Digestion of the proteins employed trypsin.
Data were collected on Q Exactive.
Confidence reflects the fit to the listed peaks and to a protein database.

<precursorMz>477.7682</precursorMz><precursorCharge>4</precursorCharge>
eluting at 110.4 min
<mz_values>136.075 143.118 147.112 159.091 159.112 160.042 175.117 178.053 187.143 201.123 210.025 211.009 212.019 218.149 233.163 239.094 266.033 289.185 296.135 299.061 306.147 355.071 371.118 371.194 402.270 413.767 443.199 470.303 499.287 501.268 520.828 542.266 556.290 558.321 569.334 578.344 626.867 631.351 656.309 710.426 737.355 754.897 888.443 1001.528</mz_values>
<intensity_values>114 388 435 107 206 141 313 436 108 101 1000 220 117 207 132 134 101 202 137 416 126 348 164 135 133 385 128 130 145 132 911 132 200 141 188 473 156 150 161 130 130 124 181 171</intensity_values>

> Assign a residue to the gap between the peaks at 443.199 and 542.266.
Delta = 99.067; match: valine (V) (residue mass 99.068).

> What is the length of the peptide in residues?
It has 17 residues.

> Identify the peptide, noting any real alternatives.
#1 GTHFVNPDTIVTVRPVR	99%

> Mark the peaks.
175.12 is y1 | 296.14 is b3 | 413.77 is y7++ | 443.20 is b4 | 470.30 is y8++ | 520.83 is y9++ | 542.27 is b5 | 569.33 is y10-H2O++ | 578.34 is y10++ | 626.87 is y11++ | 656.31 is b6 | 710.43 is y6-NH3

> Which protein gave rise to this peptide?
Terribly reduced optic lobes, isoform BD (trol, A0ACD4DAU3), residues 1637 to 1653.

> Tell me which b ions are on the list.
b3, b4, b5 and b6.

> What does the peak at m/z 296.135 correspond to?
m/z 296.135 = b3; the first 3 residues (GTH), charge 1+.